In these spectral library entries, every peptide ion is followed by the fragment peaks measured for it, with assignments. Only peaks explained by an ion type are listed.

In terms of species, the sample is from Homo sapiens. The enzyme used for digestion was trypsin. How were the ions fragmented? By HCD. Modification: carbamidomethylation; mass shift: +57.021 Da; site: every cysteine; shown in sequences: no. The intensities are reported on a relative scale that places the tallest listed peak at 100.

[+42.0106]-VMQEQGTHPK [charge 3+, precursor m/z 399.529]
[
110.07,38% <imm H>
129.10,42% <y1-H2O>
130.09,15% <y1-NH3>
147.11,37% <y1>
191.12,7% <y3^2>
226.16,31% <y2-H2O>
227.14,5% <y2-NH3>
244.17,100% <y2>
273.13,74% <b2>
278.13,11% <int(GTH-H2O)>
296.14,29% <int(GTH)>
325.67,9% <y6-NH3^2>
363.22,7% <y3-H2O>
373.19,4% <a3>
381.22,21% <y3>
384.16,6% <b3-NH3>
401.18,51% <b3>
482.27,10% <y4>
502.24,6% <a4>
513.20,6% <b4-NH3>
521.29,7% <y5-H2O>
530.23,22% <b4>
539.29,59% <y5>
650.33,32% <y6-NH3>
667.35,5% <y6>
]
Est. probability: 0.99

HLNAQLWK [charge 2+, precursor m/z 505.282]
[
84.04,13% <imm Q-NH3>
84.08,23% <imm K-NH3>
86.10,52% <imm L/I>
87.06,2% <imm N>
101.07,9% <imm Q>
110.07,100% <imm H>
129.10,27% <y1-H2O>
130.09,25% <y1-NH3>
147.11,34% <y1>
158.09,1% <int(NA-CO)>
159.09,55% <imm W>
186.09,3% <int(NA)>
200.10,1% <int(AQ)>
223.15,41% <a2>
251.15,36% <b2>
272.17,2% <int(LW-CO)>
282.65,2% <b5^2>
300.17,2% <int(LW)>
314.15,9% <int(NAQ)>
315.18,2% <y2-H2O>
316.16,2% <y2-NH3>
333.19,19% <y2>
347.18,6% <b3-H2O>
365.19,2% <b3>
427.23,5% <int(LNAQ)>
436.23,4% <b4>
446.27,4% <y3>
564.29,16% <b5>
645.37,1% <y5>
649.38,1% <a6>
660.34,1% <b6-NH3>
677.37,14% <b6>
759.42,10% <y6>
872.49,5% <y7>
]
Est. probability: 0.99

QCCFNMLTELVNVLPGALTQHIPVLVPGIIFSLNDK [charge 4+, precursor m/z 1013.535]
[
102.06,11% <imm E>
110.07,8% <imm H>
120.08,14% <imm F>
155.08,13% <int(PG)>
186.12,12% <int(VN-CO)>
197.13,13% <int(PV)>
213.09,10% <int(TE-H2O)>
214.12,27% <int(VN)>
231.10,10% <int(TE)>
268.17,10% <int(LPG)>
289.10,7% <b2>
310.21,8% <int(VLP)>
313.19,11% <int(VNV)>
344.18,8% <int(LTE)>
376.18,9% <y3>
426.27,8% <int(LVNV)>
432.10,13% <b3-NH3>
480.25,7% <int(LTQH)>
552.31,21% <y10^2>
576.30,15% <y5>
693.21,9% <b5-NH3>
710.24,14% <b5>
723.37,22% <y6>
824.25,25% <b6-NH3>
836.44,22% <y7>
841.28,22% <b6>
937.33,13% <b7-NH3>
954.36,17% <b7>
1006.55,7% <y9>
1086.59,7% <y10-NH3>
1103.61,100% <y10>
1156.65,8% <y22-NH3^2>
1165.17,81% <y22^2>
1184.45,25% <b9>
1221.72,36% <y23^2>
1297.53,8% <b10>
1328.27,14% <y25^2>
1328.77,26% <y25^2 13C>
1511.88,77% <y14>
]
Est. probability: 0.98

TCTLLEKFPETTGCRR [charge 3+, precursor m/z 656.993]
[
102.06,4% <imm E>
120.08,13% <imm F>
175.12,22% <y1>
187.14,11% <int(TL-CO)>
197.13,4% <int(TL-H2O)>
199.18,5% <int(LL-CO)>
209.09,7% <int(PE-H2O)>
215.14,11% <int(TL)>
227.10,6% <int(PE)>
227.17,5% <int(LL)>
234.09,13% <a2>
243.13,5% <int(LE)>
262.08,44% <b2>
345.12,17% <b3-H2O>
363.13,22% <b3>
375.17,4% <int(CTL)>
375.69,15% <y6^2>
458.21,8% <b4-H2O>
476.22,7% <b4>
488.73,16% <y8^2>
536.28,6% <y13^3>
562.27,26% <y9^2>
569.97,8% <y14^3>
623.31,12% <y15^3>
623.64,20% <y15^3 13C>
626.32,37% <y10^2>
650.98,5% <precursor-H2O^3>
651.32,12% <precursor-NH3^3>
681.83,9% <y11-H2O^2>
690.84,62% <y11^2>
738.87,5% <y12-NH3^2>
747.38,72% <y12^2>
750.36,4% <y6>
803.92,39% <y13^2>
804.42,43% <y13^2 13C>
845.44,5% <y14-H2O^2>
845.93,9% <y14-NH3^2>
854.44,100% <y14^2>
959.43,11% <y8-NH3>
]
Est. probability: 0.99